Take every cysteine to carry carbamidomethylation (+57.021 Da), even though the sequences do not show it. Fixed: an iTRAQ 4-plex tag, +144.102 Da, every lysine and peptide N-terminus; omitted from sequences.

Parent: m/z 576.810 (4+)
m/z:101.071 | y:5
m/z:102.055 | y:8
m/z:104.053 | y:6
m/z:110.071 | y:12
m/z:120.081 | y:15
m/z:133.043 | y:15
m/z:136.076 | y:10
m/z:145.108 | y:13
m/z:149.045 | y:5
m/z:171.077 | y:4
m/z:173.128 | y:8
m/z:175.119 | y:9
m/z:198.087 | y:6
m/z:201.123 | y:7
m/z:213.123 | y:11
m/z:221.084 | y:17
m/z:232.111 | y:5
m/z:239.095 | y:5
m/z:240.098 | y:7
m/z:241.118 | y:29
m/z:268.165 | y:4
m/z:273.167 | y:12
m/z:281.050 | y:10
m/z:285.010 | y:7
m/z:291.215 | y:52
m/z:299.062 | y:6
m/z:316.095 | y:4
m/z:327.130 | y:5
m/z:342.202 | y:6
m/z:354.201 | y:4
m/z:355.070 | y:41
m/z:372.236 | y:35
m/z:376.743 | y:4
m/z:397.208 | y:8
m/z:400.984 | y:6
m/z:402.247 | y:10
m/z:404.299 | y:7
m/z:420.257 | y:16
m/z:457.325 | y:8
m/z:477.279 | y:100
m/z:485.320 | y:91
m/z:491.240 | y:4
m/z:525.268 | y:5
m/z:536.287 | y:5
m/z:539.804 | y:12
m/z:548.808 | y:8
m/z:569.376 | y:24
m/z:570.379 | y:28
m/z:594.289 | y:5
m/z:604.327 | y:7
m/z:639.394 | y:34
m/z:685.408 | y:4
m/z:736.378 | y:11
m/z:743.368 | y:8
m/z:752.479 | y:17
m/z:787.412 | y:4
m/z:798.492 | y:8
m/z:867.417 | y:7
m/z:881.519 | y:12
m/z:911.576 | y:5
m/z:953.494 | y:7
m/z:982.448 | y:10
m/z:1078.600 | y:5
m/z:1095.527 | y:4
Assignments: 477.279 = y3 | 485.320 = b3 | 291.215 = y1 | 372.236 = b2 | 639.394 = b5 | 752.479 = b6 | 420.257 = y2 | 133.043 = Imm-C(cam) | 145.108 = intact tag | 881.519 = b7 | 273.167 = b1 | 736.378 = y5 | 402.247 = y2-H2O | 982.448 = y7 | 397.208 = internal PGLE | 102.055 = Imm-E | 457.325 = a3 | 173.128 = internal SL-CO | 867.417 = y6 | 201.123 = internal SL | 104.053 = Imm-M | 342.202 = internal LLD | 1078.600 = b9-H2O | 101.071 = Imm-Q | 525.268 = internal PGLEQ | 268.165 = internal IPG | 1095.527 = y8
Candidate sequences:
#1 QVIPGLEQSLLDMCVGEK, probability 0.99
Calculated monoisotopic mass: 2303.2109 Da; Bonds covered: 13 of 17; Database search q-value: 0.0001; Protein: Peptidyl-prolyl cis-trans isomerase FKBP11 (Fkbp11, Q9D1M7); Residues: 91-108; Species: Mus musculus; Neutral mass: 2303.211 Da; Residues whose order the peaks leave open: P4-G5, Q8-L10, C14-V15

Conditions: Sample source (organism): Mus musculus. Digestion protease: trypsin. What were the spectra measured on? Q Exactive.